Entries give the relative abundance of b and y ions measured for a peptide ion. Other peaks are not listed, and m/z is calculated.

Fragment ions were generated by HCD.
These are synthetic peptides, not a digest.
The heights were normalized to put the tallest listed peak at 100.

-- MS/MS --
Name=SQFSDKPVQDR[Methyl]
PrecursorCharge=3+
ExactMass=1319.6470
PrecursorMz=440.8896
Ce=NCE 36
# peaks
628.341[100] y5, 189.135[21] y1, 216.098[18] b2, 432.220[13] y3, 531.289[11] y4, 314.674[8] y5++,
756.436[7] y6, 378.722[6] y6++, 479.751[5] y8++, 871.463[5] y7, 553.285[4] y9++, 304.162[3] y2,
958.495[3] y8

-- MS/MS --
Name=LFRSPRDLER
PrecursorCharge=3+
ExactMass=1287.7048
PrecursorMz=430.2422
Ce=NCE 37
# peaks
175.119[100] y1, 436.733[73] y7++, 417.246[55] y3, 532.273[36] y4, 393.217[19] y6++, 557.804[15] b9++,
304.162[11] y2, 379.227[11] b6++, 504.293[8] b4, 493.283[7] b8++, 261.160[5] b2, 588.318[3] y9++,
785.426[3] y6

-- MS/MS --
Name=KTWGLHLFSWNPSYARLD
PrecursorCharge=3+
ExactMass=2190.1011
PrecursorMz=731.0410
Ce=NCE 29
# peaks
821.415[100] y7, 411.211[45] y7++, 685.854[25] b11++, 724.362[21] y6, 935.458[19] y8, 637.330[16] y5,
362.200[13] b6++, 535.793[10] b9++, 723.394[10] b6, 418.742[9] b7++, 628.832[9] b10++, 474.267[8] y4,
803.394[7] y13++, 836.478[7] b7, 1208.569[7] y10, 492.277[6] b8++, 586.335[6] b5, 1070.578[6] b9,
983.546[5] b8, 1032.010[5] y17++, 1121.537[5] y9, 468.233[4] y8++, 981.487[4] y16++, 230.150[3] b2,
403.230[3] y3, 1256.657[3] b10, 1370.700[3] b11, 134.045[2] y1, 247.129[2] y2, 972.997[2] b16++,
1355.638[2] y11, 888.447[1] y15++